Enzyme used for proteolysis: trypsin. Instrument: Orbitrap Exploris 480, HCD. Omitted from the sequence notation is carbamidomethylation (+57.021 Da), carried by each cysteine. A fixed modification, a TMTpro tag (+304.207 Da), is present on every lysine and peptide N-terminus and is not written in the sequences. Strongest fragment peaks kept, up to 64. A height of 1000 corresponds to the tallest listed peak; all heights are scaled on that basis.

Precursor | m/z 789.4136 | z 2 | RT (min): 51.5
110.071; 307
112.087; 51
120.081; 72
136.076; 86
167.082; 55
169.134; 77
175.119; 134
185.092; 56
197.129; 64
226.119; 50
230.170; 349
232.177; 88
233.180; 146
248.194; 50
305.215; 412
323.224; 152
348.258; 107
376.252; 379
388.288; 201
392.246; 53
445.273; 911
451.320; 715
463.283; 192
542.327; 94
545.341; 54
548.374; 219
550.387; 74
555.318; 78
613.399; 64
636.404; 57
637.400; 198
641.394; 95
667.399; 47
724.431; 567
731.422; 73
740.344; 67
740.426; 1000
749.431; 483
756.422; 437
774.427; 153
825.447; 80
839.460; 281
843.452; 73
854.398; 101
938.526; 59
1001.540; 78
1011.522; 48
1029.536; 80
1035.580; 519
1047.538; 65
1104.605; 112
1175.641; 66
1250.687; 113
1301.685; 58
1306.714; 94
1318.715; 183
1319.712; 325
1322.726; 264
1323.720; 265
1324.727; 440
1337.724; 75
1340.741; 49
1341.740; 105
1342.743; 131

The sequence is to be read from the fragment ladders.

With m/z 789.4136 and charge 2+, the precursor has a neutral mass of 1576.813 Da.

From the C-terminus, the y series, with water plus one proton (19.018) as its origin:
y1 451.320: +432.302 = K(+304.21)
y2 637.400: +186.080 = W
y3 724.431: +87.031 = S
y4 839.460: +115.029 = D
y5 938.526: +99.066 = V
y6 1035.580: +97.054 = P
From the last y ion to the intact peptide (MH+): 542.24 = an unresolved gap

Here is the b series, read from the N-terminus and starting from a proton (1.007):
b1 376.252: +375.245 = A with the terminal +304.21
b(n) 854.398: +478.146 = an unresolved gap
Delta (MH+ - H2O - last b): 705.41 = an unresolved gap

Between the cleavages of b 376.252 and y 1035.580, by the precursor mass: 167.00 = S(+79.97)

AS(+79.97)PVDSWK, calculated mass 1576.815 Da, is the peptide that was matched.

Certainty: secure, 99%
Ions assigned: y1 at 451.320, y2 at 637.400, y3 at 724.431, y4 at 839.460, y5 at 938.526, y6 at 1035.580, b1 at 376.252, b5 at 854.398, y7-H3PO4 at 1104.605, b2-H3PO4 at 445.273, b3-H3PO4 at 542.327, b4-H3PO4 at 641.394, b5-H3PO4 at 756.422, b6-H3PO4 at 843.452, b7-H3PO4 at 1029.536, a1 at 348.258, p-H3PO4^2+ at 740.426, PV-CO internal at 169.134, PV internal at 197.129, whole tag at 305.215